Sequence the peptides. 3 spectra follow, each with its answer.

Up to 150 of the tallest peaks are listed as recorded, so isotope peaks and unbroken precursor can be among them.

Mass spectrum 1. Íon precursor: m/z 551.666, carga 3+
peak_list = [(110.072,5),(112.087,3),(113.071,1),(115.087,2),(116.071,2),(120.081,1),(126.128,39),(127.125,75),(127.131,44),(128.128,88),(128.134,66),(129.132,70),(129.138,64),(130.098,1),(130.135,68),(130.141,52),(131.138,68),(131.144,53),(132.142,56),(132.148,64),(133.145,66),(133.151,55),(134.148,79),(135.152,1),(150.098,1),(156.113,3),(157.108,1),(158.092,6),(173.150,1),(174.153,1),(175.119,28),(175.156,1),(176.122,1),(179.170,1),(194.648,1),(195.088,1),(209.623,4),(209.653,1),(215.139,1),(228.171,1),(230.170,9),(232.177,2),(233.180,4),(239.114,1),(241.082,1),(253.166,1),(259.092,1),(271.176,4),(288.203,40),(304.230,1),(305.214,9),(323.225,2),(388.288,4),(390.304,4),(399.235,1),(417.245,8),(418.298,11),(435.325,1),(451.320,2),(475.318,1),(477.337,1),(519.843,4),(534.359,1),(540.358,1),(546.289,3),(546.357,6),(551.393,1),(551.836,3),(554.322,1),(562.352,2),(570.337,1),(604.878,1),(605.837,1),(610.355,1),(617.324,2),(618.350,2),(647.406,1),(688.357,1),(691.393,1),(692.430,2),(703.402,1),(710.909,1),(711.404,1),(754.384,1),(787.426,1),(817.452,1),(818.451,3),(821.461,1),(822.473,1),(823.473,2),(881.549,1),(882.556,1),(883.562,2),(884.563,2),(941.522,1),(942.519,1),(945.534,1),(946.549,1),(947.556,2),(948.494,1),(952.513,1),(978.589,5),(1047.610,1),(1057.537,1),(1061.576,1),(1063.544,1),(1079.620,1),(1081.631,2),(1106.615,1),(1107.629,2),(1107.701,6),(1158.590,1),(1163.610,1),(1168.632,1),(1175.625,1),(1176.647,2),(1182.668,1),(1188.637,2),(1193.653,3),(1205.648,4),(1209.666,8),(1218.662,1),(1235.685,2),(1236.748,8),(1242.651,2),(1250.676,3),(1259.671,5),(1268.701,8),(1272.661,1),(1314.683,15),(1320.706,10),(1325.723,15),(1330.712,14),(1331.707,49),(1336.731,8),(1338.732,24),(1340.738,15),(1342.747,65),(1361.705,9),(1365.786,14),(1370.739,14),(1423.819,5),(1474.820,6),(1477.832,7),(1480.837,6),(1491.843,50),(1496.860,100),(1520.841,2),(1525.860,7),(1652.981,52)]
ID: (+304.21)-LQEK(+304.21)EELR
Estimated confidence: confident
Molecular formula: C60[13C]14H127N15[15N]4O22
Backbone bonds with an ion: 7 of 7
Protein: Lamin-B1 (LMNB1, A0A9F5IP76)
Order not fixed by the main ion series: none
Labelled peaks: 128.128 [reporter]; 134.148 [reporter]; 127.125 [reporter]; 129.132 [reporter]; 130.135 [reporter]; 131.138 [reporter]; 128.134 [reporter]; 133.145 [reporter]; 132.148 [reporter]; 129.138 [reporter]; 132.142 [reporter]; 133.151 [reporter]; 131.144 [reporter]; 1652.981 [precursor]; 130.141 [reporter]; 127.131 [reporter]; 288.203 [y2]; 126.128 [reporter]; 175.119 [y1]; 1365.786 [b6]; 418.298 [b1]; 305.214 [cleaved tag]; 1236.748 [b5]; 417.245 [y3]; 546.357 [b2]; 158.092 [y1-NH3]; 1107.701 [b4]; 978.589 [y5]; 390.304 [a1]; 271.176 [y2-NH3]; 546.289 [y4]; 112.087 [Imm-R-NH3]; 1235.685 [y7]; 618.350 [y7^2]; 1107.629 [y6]; 157.108 [y1-H2O]; 176.122 [y1+i]; 1218.662 [y7-NH3]; 691.393 [int(EK(+304.21)E)]; 554.322 [y6^2]; 135.152 [reporter]; 399.235 [y3-H2O]; 647.406 [a3]

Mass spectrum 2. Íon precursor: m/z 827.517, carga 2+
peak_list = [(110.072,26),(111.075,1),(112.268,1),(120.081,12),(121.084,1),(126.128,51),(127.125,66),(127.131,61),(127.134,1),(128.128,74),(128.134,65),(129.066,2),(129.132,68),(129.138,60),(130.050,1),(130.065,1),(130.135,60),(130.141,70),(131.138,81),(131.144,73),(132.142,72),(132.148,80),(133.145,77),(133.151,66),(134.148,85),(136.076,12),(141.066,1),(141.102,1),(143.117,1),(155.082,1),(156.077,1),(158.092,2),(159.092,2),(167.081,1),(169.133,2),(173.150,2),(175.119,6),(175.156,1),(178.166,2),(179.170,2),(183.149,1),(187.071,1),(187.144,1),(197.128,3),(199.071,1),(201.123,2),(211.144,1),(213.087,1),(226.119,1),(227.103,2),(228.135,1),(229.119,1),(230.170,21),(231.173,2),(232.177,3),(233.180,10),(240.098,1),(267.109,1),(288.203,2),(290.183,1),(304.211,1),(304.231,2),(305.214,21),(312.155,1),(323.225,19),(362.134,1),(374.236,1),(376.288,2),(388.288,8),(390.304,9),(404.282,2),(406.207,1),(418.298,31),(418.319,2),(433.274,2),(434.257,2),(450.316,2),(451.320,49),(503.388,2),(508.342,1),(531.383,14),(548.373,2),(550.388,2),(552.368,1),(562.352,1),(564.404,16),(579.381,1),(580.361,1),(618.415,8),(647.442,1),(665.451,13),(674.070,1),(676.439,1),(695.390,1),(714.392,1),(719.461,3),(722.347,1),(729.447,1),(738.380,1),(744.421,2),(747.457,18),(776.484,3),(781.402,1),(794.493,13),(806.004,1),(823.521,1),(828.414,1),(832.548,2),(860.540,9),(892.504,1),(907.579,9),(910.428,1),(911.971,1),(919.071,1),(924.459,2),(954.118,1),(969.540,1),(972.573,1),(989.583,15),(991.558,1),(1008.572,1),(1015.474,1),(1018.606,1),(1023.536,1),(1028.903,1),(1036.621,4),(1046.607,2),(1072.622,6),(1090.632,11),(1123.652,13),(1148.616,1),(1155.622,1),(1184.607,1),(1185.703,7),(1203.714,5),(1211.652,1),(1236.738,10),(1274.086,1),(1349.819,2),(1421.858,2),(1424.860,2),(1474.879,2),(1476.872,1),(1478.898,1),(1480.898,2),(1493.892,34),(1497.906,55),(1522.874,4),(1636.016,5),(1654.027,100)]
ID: (+304.21)-LLSEIETLK(+304.21)
Estimated confidence: confident
Molecular formula: C63[13C]14H134N12[15N]4O22
Backbone bonds with an ion: 8 of 8
Order not fixed by the main ion series: none
Labelled peaks: 1654.027 [precursor]; 134.148 [reporter]; 131.138 [reporter]; 132.148 [reporter]; 133.145 [reporter]; 128.128 [reporter]; 131.144 [reporter]; 132.142 [reporter]; 130.141 [reporter]; 129.132 [reporter]; 133.151 [reporter]; 127.125 [reporter]; 128.134 [reporter]; 127.131 [reporter]; 130.135 [reporter]; 129.138 [reporter]; 126.128 [reporter]; 451.320 [y1]; 418.298 [b1]; 305.214 [cleaved tag]; 747.457 [b4]; 564.404 [y2]; 989.583 [b6]; 531.383 [b2]; 665.451 [y3]; 794.493 [y4]; 1123.652 [y7]; 1090.632 [b7]; 1236.738 [y8]; 860.540 [b5]; 390.304 [a1]; 907.579 [y5]; 618.415 [b3]; 1185.703 [b8-H2O]; 1072.622 [b7-H2O]; 1203.714 [b8]; 1036.621 [y6]; 719.461 [a4]; 776.484 [y4-H2O]; 832.548 [a5]; 503.388 [a2]; 127.134 [reporter]; 729.447 [b4-H2O]; 1018.606 [y6-H2O]; 647.442 [y3-H2O]

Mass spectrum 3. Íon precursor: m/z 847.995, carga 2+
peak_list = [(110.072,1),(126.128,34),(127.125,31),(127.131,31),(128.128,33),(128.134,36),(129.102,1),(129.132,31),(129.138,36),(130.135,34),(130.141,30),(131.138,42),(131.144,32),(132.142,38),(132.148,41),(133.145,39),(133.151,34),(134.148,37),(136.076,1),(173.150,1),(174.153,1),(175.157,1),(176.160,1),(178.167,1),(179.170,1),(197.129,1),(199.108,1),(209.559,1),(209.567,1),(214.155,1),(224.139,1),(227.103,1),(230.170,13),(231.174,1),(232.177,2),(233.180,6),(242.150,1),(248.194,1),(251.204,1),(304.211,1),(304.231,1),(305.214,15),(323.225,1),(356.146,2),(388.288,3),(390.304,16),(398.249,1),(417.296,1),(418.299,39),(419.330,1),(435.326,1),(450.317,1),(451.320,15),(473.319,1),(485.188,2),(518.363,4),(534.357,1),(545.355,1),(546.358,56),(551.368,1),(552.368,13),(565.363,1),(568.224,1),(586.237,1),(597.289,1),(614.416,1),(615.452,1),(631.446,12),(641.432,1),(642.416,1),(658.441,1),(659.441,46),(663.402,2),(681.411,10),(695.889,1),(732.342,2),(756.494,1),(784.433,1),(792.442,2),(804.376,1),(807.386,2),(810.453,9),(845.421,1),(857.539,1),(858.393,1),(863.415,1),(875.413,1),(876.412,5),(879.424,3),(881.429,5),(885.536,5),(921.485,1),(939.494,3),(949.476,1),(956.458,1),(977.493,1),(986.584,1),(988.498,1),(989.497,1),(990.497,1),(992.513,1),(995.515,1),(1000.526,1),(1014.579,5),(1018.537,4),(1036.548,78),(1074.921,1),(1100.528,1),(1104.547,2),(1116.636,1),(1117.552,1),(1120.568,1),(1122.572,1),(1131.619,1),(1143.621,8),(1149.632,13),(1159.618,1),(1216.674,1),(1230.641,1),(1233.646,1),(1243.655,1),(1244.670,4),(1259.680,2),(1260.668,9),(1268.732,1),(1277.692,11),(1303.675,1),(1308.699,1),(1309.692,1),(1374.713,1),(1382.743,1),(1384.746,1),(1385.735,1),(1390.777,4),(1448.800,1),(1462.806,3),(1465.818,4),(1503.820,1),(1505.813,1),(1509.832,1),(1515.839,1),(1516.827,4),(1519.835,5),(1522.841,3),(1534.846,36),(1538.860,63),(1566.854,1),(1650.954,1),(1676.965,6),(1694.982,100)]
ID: (+304.21)-IQLPEEETK(+304.21)
Estimated confidence: confident
Molecular formula: C63[13C]14H129N13[15N]4O24
Backbone bonds with an ion: 8 of 8
Protein: Bcl-2-like protein 13 (BCL2L13, A0A9F2WJW5)
Order not fixed by the main ion series: none
Labelled peaks: 1694.982 [precursor]; 1036.548 [y6]; 546.358 [b2]; 659.441 [b3]; 131.138 [reporter]; 132.148 [reporter]; 133.145 [reporter]; 418.299 [b1]; 132.142 [reporter]; 134.148 [reporter]; 128.134 [reporter]; 129.138 [reporter]; 126.128 [reporter]; 130.135 [reporter]; 133.151 [reporter]; 128.128 [reporter]; 131.144 [reporter]; 129.132 [reporter]; 127.131 [reporter]; 127.125 [reporter]; 130.141 [reporter]; 390.304 [a1]; 305.214 [cleaved tag]; 451.320 [y1]; 552.368 [y2]; 1149.632 [y7]; 631.446 [a3]; 1277.692 [y8]; 681.411 [y3]; 1260.668 [y8-NH3]; 810.453 [y4]; 1143.621 [b7]; 1014.579 [b6]; 885.536 [b5]; 1018.537 [y6-H2O]; 518.363 [a2]; 1244.670 [b8]; 939.494 [y5]; 485.188 [int(PEEE)]; 1259.680 [y8-H2O]; 356.146 [int(PEE)]; 663.402 [y3-H2O]; 792.442 [y4-H2O]; 227.103 [int(PE)]; 1131.619 [y7-H2O]; 242.150 [int(QL)]; 756.494 [b4]; 586.237 [int(PEEET)]; 214.155 [int(QL-CO)]; 921.485 [y5-H2O]; 986.584 [a6]; 857.539 [a5]; 199.108 [int(PE-CO)]; 534.357 [y2-H2O]; 642.416 [b3-NH3]; 1216.674 [a8]; 641.432 [b3-H2O]

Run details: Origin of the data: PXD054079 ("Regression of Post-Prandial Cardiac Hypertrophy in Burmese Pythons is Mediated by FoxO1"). Biological source: Python bivittatus. The study asks how post-prandial cardiac hypertrophy in Burmese pythons regresses during fasting after a meal. Python ventricular tissue from several feeding timepoints (2 pythons per timepoint, 2 preparations per ventricle) was profiled by TMT-based proteomics alongside transcriptomics, and FoxO1 function was tested in cultured cardiomyocytes treated with post-fed python plasma. The protease used was trypsin. Measurements were performed with Q Exactive HF-X as the instrument. Fragments with a clear isotope pattern were recalculated as singly charged ions.